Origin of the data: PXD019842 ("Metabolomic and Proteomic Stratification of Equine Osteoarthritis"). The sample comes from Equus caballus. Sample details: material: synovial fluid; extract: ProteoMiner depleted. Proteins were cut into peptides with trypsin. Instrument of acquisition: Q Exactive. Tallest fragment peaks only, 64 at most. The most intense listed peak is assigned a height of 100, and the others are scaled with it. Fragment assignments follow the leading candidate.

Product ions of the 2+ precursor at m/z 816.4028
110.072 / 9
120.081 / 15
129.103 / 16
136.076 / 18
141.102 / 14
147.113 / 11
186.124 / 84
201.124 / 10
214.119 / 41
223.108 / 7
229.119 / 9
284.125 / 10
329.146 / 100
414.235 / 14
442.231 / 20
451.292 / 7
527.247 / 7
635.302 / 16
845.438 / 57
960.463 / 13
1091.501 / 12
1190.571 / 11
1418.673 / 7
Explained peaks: [(147.113, "y1"), (635.302, "y7"), (845.438, "y9"), (960.463, "y10"), (1091.501, "y11"), (1190.571, "y12"), (1418.673, "y14"), (214.119, "b2"), (329.146, "b3"), (442.231, "b4"), (129.103, "y1-H2O"), (201.124, "y2-NH3"), (186.124, "a2"), (414.235, "a4"), (229.119, "internal DI"), (527.247, "internal PLGGSD")]
Best hit: [Carbamidomethyl]-GVDIVMDPLGGSDTAK
Est. probability: 65%